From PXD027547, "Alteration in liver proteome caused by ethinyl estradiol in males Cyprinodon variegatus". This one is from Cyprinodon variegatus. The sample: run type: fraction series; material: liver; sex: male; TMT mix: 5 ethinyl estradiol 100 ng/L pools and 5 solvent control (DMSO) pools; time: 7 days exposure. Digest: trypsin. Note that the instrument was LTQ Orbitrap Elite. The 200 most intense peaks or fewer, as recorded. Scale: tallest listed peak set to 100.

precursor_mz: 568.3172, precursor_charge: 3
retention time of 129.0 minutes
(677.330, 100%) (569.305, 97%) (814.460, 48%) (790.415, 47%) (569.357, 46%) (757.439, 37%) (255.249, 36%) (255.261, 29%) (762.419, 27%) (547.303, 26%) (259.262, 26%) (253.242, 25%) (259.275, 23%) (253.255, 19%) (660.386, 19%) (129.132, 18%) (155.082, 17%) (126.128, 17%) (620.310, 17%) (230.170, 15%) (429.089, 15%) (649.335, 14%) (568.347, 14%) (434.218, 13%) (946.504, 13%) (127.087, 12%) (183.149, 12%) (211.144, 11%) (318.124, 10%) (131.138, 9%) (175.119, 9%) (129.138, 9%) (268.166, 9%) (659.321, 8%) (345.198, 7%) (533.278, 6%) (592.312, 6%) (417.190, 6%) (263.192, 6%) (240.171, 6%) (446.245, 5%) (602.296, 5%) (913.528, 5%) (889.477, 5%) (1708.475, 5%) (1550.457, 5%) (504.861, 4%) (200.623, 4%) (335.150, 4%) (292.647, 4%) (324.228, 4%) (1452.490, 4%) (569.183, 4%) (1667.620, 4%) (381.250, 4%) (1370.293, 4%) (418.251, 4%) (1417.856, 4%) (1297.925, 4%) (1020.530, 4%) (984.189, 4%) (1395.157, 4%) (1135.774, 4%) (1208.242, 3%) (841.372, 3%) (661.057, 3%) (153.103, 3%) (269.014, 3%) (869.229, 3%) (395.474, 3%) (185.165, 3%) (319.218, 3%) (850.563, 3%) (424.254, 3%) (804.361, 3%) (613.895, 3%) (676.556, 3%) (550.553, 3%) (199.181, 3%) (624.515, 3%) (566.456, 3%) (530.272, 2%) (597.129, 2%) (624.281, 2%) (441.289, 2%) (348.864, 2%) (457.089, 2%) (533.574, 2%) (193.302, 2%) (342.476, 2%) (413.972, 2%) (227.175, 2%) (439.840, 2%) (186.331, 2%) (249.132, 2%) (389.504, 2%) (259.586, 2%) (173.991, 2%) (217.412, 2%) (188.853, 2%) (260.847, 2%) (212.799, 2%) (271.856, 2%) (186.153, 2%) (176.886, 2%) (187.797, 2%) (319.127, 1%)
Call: (tmt)-DTSSGLVGPLLVC(cam)R 99%
Mods: a TMT 6/10/11-plex tag on the N-terminus and carbamidomethylation on C13
Molecular formula: C70[13C]4H128N19[15N]O23S
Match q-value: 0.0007
Species: Cyprinodon variegatus
Order not fixed by the main ion series: none
Fragment assignments: reporter ion = 126.13, GP-CO internal = 127.09, reporter ion = 129.13, reporter ion = 129.14, reporter ion = 131.14, GP internal = 155.08, y1 = 175.12, PL-CO internal = 183.15, LL-CO internal = 199.18, PL internal = 211.14, LL internal = 227.18, cleaved tag = 230.17, GPL internal = 268.17, y2-NH3 = 318.12, y2-NH3 isotope = 319.13, PLL internal = 324.23, y2 = 335.15, b1 = 345.20, GPLL internal = 381.25, y3-NH3 = 417.19, a2 = 418.25, y3 = 434.22, b2 = 446.25, y4-NH3 = 530.27, b3 = 533.28, y4 = 547.30, a4 = 592.31, b4-H2O = 602.30, b4 = 620.31, a5 = 649.34, b5-H2O = 659.32, y5 = 660.39, b5 = 677.33, y6 = 757.44, a6 = 762.42, b6 = 790.42, y7 = 814.46, b7 = 889.48, y8 = 913.53, b8 = 946.50